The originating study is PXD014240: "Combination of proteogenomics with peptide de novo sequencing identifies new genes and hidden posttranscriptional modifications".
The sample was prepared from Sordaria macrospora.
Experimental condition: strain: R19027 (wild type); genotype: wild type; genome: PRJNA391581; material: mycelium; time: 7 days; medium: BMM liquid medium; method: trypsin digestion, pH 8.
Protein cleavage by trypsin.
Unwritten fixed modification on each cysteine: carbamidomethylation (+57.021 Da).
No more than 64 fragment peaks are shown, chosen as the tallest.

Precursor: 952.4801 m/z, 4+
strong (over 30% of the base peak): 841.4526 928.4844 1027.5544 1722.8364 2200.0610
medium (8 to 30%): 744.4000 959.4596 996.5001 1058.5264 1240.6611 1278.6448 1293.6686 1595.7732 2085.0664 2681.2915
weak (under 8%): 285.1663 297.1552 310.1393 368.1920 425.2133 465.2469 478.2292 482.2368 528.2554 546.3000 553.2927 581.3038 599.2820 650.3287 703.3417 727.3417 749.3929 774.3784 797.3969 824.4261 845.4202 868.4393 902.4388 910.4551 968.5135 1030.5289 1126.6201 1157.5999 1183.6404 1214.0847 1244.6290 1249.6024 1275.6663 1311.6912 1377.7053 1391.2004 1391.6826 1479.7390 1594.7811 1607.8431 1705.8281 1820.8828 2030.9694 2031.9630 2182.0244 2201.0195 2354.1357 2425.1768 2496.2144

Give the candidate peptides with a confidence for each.
AGRPGNPFAQPTVWDQPPDPAPGAAAGGVVSPPTGAAATR
Est. probability: 99%

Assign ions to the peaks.
546.30 y6; 744.40 y8; 841.45 y9; 928.48 y10; 1027.55 y11; 1126.62 y12; 1183.64 y13; 1240.66 y14; 1311.69 y15; 1607.84 y19; 2085.07 y24; 285.17 b3; 553.29 b6; 650.33 b7; 797.40 b8; 868.44 b9; 996.50 b10; 1293.67 b13; 1479.74 b14; 1594.78 b15; 1722.84 b16; 910.46 b17++; 2031.96 b19; 2200.06 b21; 2354.14 b23; 2425.18 b24; 2496.21 b25; 2681.29 b28; 824.43 y9-NH3; 1275.67 b13-H2O; 1705.83 b16-NH3; 2182.02 b21-H2O; 297.16 int(AQP); 310.14 int(PPD); 368.19 int(PGAAA); 425.21 int(PGAAAG); 465.25 int(PAPGAA); 478.23 int(PPDPA); 599.28 int(PTVWD); 727.34 int(PTVWDQ); 1595.77 b15 13C

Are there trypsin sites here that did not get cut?
None present.

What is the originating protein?
UBX domain-containing protein (SMACR_01455, A0A8S8ZTB5), residues 202 to 241.

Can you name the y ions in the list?
y6, y8, y9, y10, y11, y12, y13, y14, y15, y19 and y24.

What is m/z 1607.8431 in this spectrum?
That's y19 at m/z 1607.8431, in other words the last 19 residues (PGAAAGGVVSPPTGAAATR), charge 1+.